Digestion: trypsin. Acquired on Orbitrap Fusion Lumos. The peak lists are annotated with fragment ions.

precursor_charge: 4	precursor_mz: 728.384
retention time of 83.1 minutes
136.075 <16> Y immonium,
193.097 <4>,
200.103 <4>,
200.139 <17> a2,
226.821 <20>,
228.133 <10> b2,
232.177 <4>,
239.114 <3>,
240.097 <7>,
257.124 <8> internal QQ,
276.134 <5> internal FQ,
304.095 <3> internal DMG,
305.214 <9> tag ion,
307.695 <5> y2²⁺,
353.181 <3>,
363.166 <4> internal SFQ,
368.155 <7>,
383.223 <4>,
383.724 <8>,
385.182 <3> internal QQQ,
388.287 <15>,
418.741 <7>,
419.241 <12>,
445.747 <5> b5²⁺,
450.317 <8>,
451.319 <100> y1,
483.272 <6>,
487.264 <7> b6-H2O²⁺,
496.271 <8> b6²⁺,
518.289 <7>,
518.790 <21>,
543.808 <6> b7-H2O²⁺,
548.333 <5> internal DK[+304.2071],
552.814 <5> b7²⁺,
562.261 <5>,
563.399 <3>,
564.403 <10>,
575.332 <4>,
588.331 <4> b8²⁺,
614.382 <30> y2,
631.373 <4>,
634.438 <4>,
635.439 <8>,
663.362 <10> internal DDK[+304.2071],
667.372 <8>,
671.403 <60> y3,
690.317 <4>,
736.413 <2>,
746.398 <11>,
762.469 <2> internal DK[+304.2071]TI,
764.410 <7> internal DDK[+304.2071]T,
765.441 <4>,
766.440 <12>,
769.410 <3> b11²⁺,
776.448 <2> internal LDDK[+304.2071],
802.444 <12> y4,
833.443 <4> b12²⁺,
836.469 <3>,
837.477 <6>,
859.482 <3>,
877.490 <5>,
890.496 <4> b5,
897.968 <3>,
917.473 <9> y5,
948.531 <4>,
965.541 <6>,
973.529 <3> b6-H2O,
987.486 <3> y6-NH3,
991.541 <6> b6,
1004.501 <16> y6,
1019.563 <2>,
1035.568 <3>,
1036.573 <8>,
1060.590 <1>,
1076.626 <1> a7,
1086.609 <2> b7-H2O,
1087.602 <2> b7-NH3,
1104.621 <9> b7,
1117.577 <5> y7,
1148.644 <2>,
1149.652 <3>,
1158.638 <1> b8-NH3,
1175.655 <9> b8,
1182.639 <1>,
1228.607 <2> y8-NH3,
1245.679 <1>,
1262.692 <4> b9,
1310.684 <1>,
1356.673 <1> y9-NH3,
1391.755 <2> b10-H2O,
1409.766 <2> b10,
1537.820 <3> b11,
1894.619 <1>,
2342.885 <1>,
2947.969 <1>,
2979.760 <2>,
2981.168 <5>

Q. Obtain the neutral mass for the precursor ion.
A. 2909.507 Da, calculated as (m/z − 1.00728) × 4.

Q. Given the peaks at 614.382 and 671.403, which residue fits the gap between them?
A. Observed 57.021, residue mass 57.021, matched to glycine (G).

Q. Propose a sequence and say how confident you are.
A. NLDDK[+304.2071]TIASFQQQLSDMGYK[+304.2071]
Assignment confidence: 99%

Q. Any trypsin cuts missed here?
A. The chain stayed uncut after K5, which makes 1.